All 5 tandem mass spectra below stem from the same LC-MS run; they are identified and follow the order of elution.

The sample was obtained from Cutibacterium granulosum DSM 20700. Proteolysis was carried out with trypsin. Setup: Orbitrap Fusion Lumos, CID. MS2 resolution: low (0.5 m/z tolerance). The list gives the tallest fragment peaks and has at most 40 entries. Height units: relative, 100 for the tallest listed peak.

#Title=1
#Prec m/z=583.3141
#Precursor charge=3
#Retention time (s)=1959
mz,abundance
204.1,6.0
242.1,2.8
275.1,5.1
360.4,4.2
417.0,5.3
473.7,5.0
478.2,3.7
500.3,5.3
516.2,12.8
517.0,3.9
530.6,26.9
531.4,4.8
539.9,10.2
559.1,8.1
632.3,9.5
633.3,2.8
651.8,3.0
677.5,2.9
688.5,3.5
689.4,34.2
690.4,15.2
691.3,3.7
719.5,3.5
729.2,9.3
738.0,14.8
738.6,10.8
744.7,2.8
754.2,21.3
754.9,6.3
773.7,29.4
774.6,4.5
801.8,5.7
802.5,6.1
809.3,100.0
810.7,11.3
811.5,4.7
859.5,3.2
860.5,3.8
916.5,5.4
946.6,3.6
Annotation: 632.3 (y5), 689.4 (y6 +G), 802.5 (y7 +I), 859.5 (y8 +G), 916.5 (y9 +G), 754.2 (y15^2), 810.7 (y16^2 +L), 242.1 (b2 +KL), 719.5 (b7), 360.4 (b7^2), 417.0 (b8^2 +I), 946.6 (b10 +GG), 530.6 (b11^2 +I), 559.1 (b12^2 +G), 516.2 (b5-NH3), 517.0 (b5-NH3 isotope), 633.3 (y5 isotope), 690.4 (y6 isotope)
First choice: KLPGHADIGGIGGQWNK (confidence 0.99)
Intensity explained: 42% | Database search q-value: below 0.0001

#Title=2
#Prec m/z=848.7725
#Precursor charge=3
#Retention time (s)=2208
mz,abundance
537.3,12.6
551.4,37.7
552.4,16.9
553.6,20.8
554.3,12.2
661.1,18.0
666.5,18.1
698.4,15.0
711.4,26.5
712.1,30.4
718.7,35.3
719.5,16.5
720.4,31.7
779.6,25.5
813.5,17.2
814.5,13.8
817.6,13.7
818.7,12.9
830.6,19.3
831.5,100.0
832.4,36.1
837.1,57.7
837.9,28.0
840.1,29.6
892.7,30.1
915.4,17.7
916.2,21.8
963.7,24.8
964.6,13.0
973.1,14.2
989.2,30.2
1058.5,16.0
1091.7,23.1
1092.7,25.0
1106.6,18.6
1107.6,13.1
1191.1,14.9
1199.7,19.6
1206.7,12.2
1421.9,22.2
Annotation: 551.4 (y4), 666.5 (y5 +D), 779.6 (y6 +L), 892.7 (y7 +L), 963.7 (y8 +A), 1091.7 (y9 +Q), 1206.7 (y10 +D), 1421.9 (y12 +SQ), 711.4 (y12^2), 915.4 (y16^2), 973.1 (y17^2 +D), 1092.7 (y19-H2O^2), 698.4 (b6-NH3), 1106.6 (b10-NH3), 661.1 (b12-H2O^2), 1199.7 (b21^2 or y21-H2O^2), 552.4 (y4 isotope), 964.6 (y8 isotope), 1107.6 (b10-NH3 isotope)
First choice: QTLEKDHGVDSQDQALLDIYKK (confidence 0.99)
Intensity explained: 41% | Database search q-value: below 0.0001

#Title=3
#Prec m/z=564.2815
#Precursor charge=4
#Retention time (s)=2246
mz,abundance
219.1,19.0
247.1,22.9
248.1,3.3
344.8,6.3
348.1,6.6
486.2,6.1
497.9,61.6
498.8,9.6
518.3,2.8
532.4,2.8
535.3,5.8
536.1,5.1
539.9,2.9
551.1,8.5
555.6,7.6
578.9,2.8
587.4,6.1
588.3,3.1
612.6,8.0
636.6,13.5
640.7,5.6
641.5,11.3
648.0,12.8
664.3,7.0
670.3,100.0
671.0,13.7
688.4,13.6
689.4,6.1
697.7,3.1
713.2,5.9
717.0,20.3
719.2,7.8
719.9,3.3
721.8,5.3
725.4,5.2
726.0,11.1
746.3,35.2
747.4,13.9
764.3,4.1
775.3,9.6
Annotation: 486.2 (y4), 587.4 (y5 +T), 688.4 (y6 +T), 612.6 (y11^2), 648.0 (y12^2 +A), 746.3 (y14^2 +PV), 497.9 (y14^3), 636.6 (y18^3), 670.3 (y19^3 +T), 247.1 (b2 +VF), 348.1 (b3 +T), 764.3 (b7), 219.1 (a2), 775.3 (b15-H2O^2 or b15-NH3^2), 588.3 (y5 isotope), 689.4 (y6 isotope)
First choice: VFTGDEDPVAHADIVTTTTHK (confidence 0.99)
Intensity explained: 66% | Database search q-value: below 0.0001

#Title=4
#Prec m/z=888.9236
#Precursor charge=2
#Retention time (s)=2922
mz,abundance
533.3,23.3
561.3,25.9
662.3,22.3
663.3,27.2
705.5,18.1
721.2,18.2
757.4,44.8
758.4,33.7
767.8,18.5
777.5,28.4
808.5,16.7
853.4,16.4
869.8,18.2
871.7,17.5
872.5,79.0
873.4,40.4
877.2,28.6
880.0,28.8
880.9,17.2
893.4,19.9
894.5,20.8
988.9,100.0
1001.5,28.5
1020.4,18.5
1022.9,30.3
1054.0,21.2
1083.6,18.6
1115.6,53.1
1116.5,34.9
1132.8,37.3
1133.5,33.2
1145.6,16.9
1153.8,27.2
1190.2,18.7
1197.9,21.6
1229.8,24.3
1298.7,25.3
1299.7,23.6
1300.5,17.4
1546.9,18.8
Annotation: 757.4 (y7), 872.5 (y8 +D), 1001.5 (y9 +E), 1115.6 (y10 +N), 1299.7 (y12 +AL), 662.3 (b7), 1020.4 (b10 +NED), 880.0 (prec-H2O^2), 873.4 (y8 isotope), 1116.5 (y10 isotope), 1300.5 (y12 isotope)
First choice: GYVSAALNEDPDAEIGR (confidence 0.90)
Intensity explained: 35% | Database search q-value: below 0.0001

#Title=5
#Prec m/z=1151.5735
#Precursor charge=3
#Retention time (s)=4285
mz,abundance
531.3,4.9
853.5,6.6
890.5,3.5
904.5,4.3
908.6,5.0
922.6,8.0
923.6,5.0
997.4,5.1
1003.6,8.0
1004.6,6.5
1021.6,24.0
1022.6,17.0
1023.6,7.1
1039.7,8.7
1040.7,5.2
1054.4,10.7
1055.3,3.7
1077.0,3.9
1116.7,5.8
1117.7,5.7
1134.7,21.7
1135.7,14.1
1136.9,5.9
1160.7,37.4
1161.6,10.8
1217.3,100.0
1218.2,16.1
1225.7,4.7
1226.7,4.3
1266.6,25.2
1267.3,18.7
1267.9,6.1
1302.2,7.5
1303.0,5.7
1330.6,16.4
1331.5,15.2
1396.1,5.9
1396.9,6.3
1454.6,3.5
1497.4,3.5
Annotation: 531.3 (y5), 853.5 (y8 +NAH), 1039.7 (y10 +SV), 1225.7 (y11 +W), 997.4 (y18^2), 1054.4 (y19^2 +N), 1266.6 (y23^2), 1330.6 (y25^2 +GA), 922.6 (b9), 1021.6 (b10 +V), 1134.7 (b11 +L), 904.5 (b9-H2O), 1003.6 (b10-H2O), 1116.7 (b11-H2O), 923.6 (b9 isotope), 1004.6 (b10-H2O isotope), 1040.7 (y10 isotope), 1135.7 (b11 isotope), 1226.7 (y11 isotope)
First choice: LIFSSDMGAVLPDNPTEQAQLWSVNAHGADLR (confidence 0.90)
Intensity explained: 40% | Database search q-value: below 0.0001